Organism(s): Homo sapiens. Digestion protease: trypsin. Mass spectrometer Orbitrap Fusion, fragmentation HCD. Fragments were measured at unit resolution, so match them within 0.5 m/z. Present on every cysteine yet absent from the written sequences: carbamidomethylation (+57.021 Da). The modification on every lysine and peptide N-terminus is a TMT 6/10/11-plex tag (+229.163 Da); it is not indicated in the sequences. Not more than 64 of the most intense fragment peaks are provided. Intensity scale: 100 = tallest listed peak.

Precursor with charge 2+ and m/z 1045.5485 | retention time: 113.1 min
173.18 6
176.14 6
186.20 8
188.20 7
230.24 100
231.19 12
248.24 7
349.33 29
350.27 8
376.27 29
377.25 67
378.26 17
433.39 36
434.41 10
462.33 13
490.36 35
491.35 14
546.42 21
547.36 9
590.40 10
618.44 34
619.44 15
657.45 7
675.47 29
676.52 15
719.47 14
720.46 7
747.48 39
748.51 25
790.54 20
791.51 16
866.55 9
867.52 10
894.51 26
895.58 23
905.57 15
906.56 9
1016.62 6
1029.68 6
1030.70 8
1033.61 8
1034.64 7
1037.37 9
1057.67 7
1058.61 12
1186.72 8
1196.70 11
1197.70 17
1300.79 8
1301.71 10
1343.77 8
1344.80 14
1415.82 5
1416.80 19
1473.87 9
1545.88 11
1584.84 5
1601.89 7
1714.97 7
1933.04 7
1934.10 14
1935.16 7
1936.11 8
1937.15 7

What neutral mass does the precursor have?
The expression (m/z − 1.00728) × 2 evaluates to 2089.082 Da.

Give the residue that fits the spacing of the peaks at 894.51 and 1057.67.
The two peaks differ by 163.16; this matches tyrosine (Y), residue mass 163.06.

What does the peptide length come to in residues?
Peptide length = 13 residues.

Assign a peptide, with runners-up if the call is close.
#1 FLQEFYQDDELGK - 99%

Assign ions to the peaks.
  349.33 a_1
  376.27 y_1
  377.25 b_1
  378.26 b_1 isotope
  433.39 y_2
  434.41 y_2 isotope
  462.33 a_2
  490.36 b_2
  491.35 b_2 isotope
  546.42 y_3
  547.36 y_3 isotope
  590.40 a_3
  618.44 b_3
  619.44 b_3 isotope
  657.45 y_4-H2O
  675.47 y_4
  676.52 y_4 isotope
  719.47 a_4
  747.48 b_4
  790.54 y_5
  866.55 a_5
  894.51 b_5
  905.57 y_6
  906.56 y_6 isotope
  1016.62 y_7-NH3
  1029.68 a_6
  1033.61 y_7
  1037.37 p-NH3++
  1057.67 b_6
  1196.70 y_8
  1300.79 b_8
  1343.77 y_9
  1415.82 b_9
  1714.97 b_12

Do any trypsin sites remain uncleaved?
Missed cleavages: none.

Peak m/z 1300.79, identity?
It is b_8 at m/z 1300.79: the first 8 residues (FLQEFYQD), charge 1+.